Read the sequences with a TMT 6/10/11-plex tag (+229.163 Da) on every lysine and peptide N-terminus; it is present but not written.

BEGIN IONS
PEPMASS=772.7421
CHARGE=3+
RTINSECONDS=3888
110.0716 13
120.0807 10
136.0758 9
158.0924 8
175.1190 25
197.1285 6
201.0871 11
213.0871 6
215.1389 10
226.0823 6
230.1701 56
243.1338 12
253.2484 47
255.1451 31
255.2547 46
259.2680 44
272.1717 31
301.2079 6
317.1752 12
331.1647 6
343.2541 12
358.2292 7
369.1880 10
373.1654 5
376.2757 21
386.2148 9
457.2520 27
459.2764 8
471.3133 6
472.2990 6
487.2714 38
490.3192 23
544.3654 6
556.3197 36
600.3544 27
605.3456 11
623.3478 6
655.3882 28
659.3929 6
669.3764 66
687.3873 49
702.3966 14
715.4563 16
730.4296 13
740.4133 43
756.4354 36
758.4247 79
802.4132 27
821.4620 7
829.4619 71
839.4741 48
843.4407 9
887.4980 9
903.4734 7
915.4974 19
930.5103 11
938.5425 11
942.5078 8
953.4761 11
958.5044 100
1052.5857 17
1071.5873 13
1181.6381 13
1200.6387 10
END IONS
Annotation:
b8 958.5044
b6 758.4247
b7 829.4619
b5-H2O 669.3764
whole tag 230.1701
b5 687.3873
y8-CH4SO 839.4741
b6-H2O 740.4133
b3 487.2714
y7 756.4354
y5 556.3197
y2 272.1717
y2-NH3 255.1451
y6 655.3882
y4 457.2520
b4 600.3544
y1 175.1190
y10-CH4SO 1052.5857
a6 730.4296
b9 1071.5873
int(EL) 243.1338
y9-CH4SO 938.5425
int(AE) 201.0871
a8 930.5103
b10 1200.6387
y3-NH3 369.1880
int(EL-CO) 215.1389
y3 386.2148
y1-NH3 158.0924
a3 459.2764
b2 358.2292
y8 903.4734
b1 301.2079
a5 659.3929
Best hit: AGELSAAELENVM[Oxidation]TVVANPR [favoured] or AGELSAAELDNLM[Oxidation]TVVANPR [outside chance]
Another sequence also explains some of the peaks.

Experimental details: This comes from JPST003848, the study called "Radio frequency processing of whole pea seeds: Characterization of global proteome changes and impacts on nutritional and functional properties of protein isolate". Species sampled: Lathyrus oleraceus subsp. oleraceus. Sample details: material: seed protein isolate. Digestion protease: trypsin. Mass spectrometer used: Q Exactive.